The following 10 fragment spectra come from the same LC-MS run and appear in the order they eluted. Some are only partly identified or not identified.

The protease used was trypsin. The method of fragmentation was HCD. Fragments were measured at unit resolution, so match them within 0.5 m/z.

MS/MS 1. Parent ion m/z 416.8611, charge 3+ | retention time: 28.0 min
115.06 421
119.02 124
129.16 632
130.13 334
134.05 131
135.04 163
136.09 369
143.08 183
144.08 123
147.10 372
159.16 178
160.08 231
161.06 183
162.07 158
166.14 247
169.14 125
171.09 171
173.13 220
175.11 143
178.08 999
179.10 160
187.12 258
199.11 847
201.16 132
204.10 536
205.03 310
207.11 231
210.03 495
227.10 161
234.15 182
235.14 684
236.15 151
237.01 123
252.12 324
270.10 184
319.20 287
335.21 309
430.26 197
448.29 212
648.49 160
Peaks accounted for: none
Match: no peptide assigned

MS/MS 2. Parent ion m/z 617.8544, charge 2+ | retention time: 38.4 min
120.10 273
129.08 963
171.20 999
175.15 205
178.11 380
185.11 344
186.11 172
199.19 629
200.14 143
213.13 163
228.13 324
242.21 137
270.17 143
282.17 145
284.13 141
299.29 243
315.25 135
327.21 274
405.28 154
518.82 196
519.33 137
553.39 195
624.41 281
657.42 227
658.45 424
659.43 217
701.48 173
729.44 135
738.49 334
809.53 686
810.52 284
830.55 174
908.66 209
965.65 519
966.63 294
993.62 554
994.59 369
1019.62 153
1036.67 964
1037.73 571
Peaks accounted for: 175.15 [y1 +R]; 553.39 [y4 +LAH(+57.02)]; 624.41 [y5 +A]; 738.49 [y6 +N]; 809.53 [y7 +A]; 405.28 [y7++]; 908.66 [y8 +V]; 965.65 [y9 +G]; 1036.67 [y10 +A]; 518.82 [y10++]; 199.19 [b2 +VV]; 270.17 [b3 +A]; 327.21 [b4 +G]; 1019.62 [y10-NH3]; 171.20 [a2]; 242.21 [a3]; 299.29 [a4]; 810.52 [y7 M+1]; 966.63 [y9 M+1]; 1037.73 [y10 M+1]
Match: VVAGVANALAH(+57.02)R, 0.70

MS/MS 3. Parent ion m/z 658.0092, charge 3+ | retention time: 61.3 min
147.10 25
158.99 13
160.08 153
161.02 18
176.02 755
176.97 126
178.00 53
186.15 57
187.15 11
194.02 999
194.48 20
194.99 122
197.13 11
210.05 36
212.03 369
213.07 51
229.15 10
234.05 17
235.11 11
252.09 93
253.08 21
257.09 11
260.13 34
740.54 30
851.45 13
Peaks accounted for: 147.10 [y1 +K]; 260.13 [y2 +L]; 740.54 [y6]; 186.15 [b1 +(+57.02)-K]
Match: (+57.02)-KVLDSFSNGVQHLDDLK, 0.35

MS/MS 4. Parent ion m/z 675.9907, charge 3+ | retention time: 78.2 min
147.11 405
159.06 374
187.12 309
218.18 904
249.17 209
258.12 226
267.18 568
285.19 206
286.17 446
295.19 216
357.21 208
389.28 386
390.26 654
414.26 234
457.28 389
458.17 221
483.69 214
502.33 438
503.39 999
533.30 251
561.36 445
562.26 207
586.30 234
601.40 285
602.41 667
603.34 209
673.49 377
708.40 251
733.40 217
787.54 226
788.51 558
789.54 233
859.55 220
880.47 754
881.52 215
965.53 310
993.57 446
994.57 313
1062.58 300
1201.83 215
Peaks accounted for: 147.11 [y1 +K]; 218.18 [y2 +A]; 390.26 [y4 +GN(+0.98)]; 503.39 [y5 +L]; 602.41 [y6 +V]; 673.49 [y7 +A]; 788.51 [y8 +D]; 859.55 [y9 +A]; 733.40 [y15++]; 295.19 [b2 +FF]; 561.36 [b4 +EH]; 708.40 [b5 +F]; 880.47 [b7 +GD]; 993.57 [b8 +L]; 1062.58 [b9-H2O]; 267.18 [a2]; 533.30 [a4]; 562.26 [b4 M+1]; 603.34 [y6 M+1]; 789.54 [y8 M+1]; 881.52 [b7 M+1]; 994.57 [b8 M+1]
Match: FFEHFGDLSSADAVLGN(+0.98)AK, 0.95

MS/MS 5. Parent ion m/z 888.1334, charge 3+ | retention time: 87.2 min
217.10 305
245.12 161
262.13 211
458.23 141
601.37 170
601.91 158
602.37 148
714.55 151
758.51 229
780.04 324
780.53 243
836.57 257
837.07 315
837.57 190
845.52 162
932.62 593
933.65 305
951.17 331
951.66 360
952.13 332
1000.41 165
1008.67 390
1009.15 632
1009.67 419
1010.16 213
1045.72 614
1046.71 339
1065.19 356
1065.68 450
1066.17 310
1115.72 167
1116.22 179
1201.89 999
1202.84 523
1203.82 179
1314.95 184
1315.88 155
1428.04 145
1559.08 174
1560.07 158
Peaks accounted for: none
Match: unidentified

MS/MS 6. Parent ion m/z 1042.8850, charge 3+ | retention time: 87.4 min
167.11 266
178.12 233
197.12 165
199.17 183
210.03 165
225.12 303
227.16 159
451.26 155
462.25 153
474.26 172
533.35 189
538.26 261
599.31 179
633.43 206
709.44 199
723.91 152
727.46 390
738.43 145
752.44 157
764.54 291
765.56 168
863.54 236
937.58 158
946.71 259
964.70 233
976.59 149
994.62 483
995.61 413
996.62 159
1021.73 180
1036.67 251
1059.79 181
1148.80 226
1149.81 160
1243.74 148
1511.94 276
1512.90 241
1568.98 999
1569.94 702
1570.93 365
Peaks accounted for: 462.25 [y4]; 533.35 [y5 +A]; 727.46 [y6 +H(+57.02)]; 994.62 [y9 +PAV]; 1568.98 [y14]; 227.16 [b2 +LL]; 451.26 [b4 +SH]; 538.26 [b5 +S]; 764.54 [b7 +LL]; 863.54 [b8 +V]; 964.70 [b9 +T]; 1148.80 [b11 +LA]; 709.44 [y6-H2O]; 976.59 [y9-H2O]; 633.43 [b6-H2O]; 946.71 [b9-H2O]; 1059.79 [b10-H2O]; 199.17 [a2]; 765.56 [b7 M+1]; 1149.81 [b11 M+1]; 1569.94 [y14 M+1]
Match: LLSHSLLVTLAC(+57.02)HLPNDFTPAVH(+57.02)ASLDK, 0.40

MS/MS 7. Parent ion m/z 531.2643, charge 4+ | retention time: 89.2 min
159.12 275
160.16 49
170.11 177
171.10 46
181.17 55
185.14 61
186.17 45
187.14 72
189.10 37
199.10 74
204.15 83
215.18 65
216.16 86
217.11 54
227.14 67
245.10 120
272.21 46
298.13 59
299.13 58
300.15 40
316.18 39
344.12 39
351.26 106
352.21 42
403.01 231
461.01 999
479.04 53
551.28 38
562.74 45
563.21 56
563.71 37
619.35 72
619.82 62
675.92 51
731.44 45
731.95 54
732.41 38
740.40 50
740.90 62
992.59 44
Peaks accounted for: 204.15 [y2 +GK]; 351.26 [y3 +F]; 562.74 [y9++]; 619.35 [y10++ +L]; 675.92 [y11++ +L]; 740.40 [y12++ +E]; 245.10 [b2 +ED]; 344.12 [b3 +V]; 187.14 [y2-NH3]; 227.14 [b2-H2O]; 316.18 [a3]; 159.12 [immonium W]
Match: EDVIWELLNHAQEH(+57.02)FGK, 0.30; alternatively EDVIWELLNH(+57.02)AQEHFGK, 0.30; alternatively EDVIWELLNHAQE(+57.02)HFGK, 0.10

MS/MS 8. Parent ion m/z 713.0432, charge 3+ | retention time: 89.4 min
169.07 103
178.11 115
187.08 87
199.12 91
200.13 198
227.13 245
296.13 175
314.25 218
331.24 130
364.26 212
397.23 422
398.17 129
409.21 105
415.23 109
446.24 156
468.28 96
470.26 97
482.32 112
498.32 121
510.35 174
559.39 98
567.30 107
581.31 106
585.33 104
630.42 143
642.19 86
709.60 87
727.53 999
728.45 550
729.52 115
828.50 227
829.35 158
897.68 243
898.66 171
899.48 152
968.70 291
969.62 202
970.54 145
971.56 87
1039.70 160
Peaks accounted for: 331.24 [y3 +LAK]; 446.24 [y4 +D]; 559.39 [y5 +L]; 630.42 [y6 +A]; 727.53 [y7 +P]; 364.26 [y7++]; 897.68 [y9 +GL]; 968.70 [y10 +A]; 1039.70 [y11 +A]; 585.33 [b13++]; 314.25 [y3-NH3]; 709.60 [y7-H2O]; 200.13 [b2 or y2-H2O]; 728.45 [y7 M+1]; 898.66 [y9 M+1]
Match: (+43.01)-GVPESLASGEGAAAGLPALDLAK, 0.25

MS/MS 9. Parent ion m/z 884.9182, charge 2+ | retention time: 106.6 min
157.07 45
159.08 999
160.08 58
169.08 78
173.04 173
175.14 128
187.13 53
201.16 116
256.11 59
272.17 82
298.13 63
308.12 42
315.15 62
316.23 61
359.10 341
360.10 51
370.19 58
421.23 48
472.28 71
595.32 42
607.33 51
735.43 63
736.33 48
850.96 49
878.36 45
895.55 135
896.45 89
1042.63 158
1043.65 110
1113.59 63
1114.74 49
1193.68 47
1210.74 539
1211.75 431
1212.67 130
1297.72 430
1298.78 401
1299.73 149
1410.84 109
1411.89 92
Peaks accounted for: 175.14 [y1 +R]; 421.23 [y3 +FV]; 607.33 [y4 +W]; 735.43 [y5 +Q]; 895.55 [y6 +C(+57.02)]; 1042.63 [y7 +F]; 1113.59 [y8 +A]; 1210.74 [y9 +P]; 1297.72 [y10 +S]; 1410.84 [y11 +I]; 173.04 [b1 +(+43.01)-E]; 359.10 [b2 +W]; 472.28 [b3 +I]; 157.07 [y1-H2O]; 256.11 [y2-H2O]; 878.36 [y6-NH3]; 1193.68 [y9-NH3]; 159.08 [immonium W]; 360.10 [b2 M+1]; 896.45 [y6 M+1]; 1043.65 [y7 M+1]; 1114.74 [y8 M+1]; 1211.75 [y9 M+1]; 1298.78 [y10 M+1]; 1411.89 [y11 M+1]
Match: (+43.01)-EWISPAFC(+57.02)QWFVR, 0.85

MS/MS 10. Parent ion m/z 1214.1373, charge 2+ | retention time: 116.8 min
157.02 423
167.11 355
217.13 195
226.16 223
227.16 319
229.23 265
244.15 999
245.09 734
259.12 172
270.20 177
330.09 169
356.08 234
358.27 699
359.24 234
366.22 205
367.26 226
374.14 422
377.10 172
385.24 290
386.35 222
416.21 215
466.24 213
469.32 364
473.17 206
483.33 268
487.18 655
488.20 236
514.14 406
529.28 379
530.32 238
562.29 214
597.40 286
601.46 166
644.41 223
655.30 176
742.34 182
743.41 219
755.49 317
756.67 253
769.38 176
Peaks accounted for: 244.15 [y2 +PK]; 416.21 [y4 +GD]; 529.28 [y5 +I]; 755.49 [y7 +LI]; 157.02 [b1 +(+43.01)-I]; 270.20 [b2 +L]; 385.24 [b3 +D]; 514.14 [b4 +E]; 742.34 [b6 +EV]; 226.16 [y2-H2O]; 227.16 [y2-NH3]; 367.26 [b3-H2O]
Match: (+43.01)-ILDEEVFEGDIQQLLIIGDPK, 0.90